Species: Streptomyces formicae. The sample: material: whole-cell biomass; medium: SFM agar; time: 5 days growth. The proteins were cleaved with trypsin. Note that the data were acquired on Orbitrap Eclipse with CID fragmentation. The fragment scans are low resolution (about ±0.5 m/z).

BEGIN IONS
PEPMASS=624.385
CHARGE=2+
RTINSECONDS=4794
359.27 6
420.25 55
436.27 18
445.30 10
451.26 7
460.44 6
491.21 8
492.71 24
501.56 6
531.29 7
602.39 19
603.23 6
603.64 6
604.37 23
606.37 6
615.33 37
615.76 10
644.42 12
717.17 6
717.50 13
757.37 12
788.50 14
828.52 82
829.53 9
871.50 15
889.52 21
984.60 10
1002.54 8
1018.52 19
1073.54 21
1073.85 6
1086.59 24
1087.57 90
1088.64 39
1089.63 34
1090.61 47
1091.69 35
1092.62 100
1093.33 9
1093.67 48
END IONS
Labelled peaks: 359.27 = y3 +LAR, 460.44 = y4 +T, 531.29 = y5 +A, 644.42 = y6 +L, 757.37 = y7 +L, 828.52 = y8 +A, 420.25 = b1 +(tmtpro)-D, 491.21 = b2 +A, 604.37 = b3 +L, 717.50 = b4 +L, 788.50 = b5 +A, 889.52 = b6 +T, 1002.54 = b7 +L, 1073.54 = b8 +A, 871.50 = b6-18, 984.60 = b7-18, 615.33 = precursor-18^2, 829.53 = y8 13C
Candidate: (tmtpro)-DALLATLAR
Confidence in the match: 99%
Other contenders: none
Formula: C49[13C]7H99N13[15N]2O16
Monoisotopic mass: 1246.7570 Da
Cleavages seen: 8 of 8
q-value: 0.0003
Order not shown by the fragments: none